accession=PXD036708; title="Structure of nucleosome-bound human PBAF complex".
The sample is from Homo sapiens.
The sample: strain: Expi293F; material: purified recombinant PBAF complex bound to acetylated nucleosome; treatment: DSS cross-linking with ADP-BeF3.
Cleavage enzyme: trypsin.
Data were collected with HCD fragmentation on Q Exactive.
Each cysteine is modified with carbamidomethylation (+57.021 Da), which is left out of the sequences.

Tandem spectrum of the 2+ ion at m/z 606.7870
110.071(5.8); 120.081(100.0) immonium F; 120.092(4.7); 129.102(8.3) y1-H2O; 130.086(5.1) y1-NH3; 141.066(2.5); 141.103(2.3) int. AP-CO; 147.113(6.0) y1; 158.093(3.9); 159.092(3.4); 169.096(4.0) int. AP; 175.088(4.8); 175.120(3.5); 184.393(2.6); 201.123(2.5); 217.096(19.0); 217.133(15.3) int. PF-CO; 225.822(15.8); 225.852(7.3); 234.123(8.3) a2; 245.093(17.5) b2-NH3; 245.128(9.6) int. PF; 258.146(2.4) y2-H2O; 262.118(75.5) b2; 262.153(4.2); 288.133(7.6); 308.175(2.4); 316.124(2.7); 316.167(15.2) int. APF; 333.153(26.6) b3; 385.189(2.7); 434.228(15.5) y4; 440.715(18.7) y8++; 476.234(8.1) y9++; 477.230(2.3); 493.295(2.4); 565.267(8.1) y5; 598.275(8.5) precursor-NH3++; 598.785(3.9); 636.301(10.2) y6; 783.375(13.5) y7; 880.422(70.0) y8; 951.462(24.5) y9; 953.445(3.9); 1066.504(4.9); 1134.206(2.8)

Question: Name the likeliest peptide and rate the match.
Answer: FNAPFAMTGEK - 0.99